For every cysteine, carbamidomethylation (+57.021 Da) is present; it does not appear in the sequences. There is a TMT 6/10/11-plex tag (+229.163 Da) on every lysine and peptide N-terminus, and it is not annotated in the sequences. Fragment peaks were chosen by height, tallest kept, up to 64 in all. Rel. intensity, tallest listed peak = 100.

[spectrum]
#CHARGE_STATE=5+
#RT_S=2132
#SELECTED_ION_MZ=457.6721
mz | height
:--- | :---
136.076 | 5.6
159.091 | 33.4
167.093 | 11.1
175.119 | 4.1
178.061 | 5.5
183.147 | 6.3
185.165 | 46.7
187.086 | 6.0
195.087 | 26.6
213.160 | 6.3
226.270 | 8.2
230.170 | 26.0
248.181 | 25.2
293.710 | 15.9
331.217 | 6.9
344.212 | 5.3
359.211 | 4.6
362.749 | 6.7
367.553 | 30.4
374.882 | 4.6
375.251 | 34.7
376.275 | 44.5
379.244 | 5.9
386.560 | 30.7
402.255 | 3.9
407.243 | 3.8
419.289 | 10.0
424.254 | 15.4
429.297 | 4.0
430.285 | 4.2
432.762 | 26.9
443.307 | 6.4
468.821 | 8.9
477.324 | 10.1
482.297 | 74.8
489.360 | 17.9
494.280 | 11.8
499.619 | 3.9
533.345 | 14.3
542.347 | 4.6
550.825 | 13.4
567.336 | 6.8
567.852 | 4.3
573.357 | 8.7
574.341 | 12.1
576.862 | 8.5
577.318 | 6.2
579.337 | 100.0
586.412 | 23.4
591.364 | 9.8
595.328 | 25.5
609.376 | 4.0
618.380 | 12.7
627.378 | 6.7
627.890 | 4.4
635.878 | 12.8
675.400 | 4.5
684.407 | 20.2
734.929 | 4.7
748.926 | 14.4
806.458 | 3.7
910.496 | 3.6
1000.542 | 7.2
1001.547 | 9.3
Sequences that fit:
#1 KHLVESTNEMAPLK - confident
PTMs: only the fixed ones; Monoisotopic mass: 2283.3229 Da; Precursor mass error: +0.5 ppm; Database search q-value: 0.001; Source protein: UDP-glucose:glycoprotein glucosyltransferase 1 (UGGT1, Q9NYU2); Location: 306-319; Species: Homo sapiens; Neutral mass: 2283.324 Da; Order taken from the database: K1-H2, M10-A11
Assigned peaks:
* 230.17 = tag ion
* 293.71 = y3^2
* 362.75 = b2^2
* 376.28 = y1
* 419.29 = b3^2
* 468.82 = b4^2
* 489.36 = y2
* 499.62 = b9^3
* 533.35 = b5^2
* 567.85 = b6-H2O^2
* 576.86 = b6^2
* 586.41 = y3
* 618.38 = b7-H2O^2
* 627.38 = b7^2
* 675.40 = b8-H2O^2
* 684.41 = b8^2
* 748.93 = b9^2

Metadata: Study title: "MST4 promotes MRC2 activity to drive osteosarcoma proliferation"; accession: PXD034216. The sample was obtained from Homo sapiens. Digestion was done with trypsin. The instrument in this experiment was Orbitrap Fusion; ions were fragmented by HCD.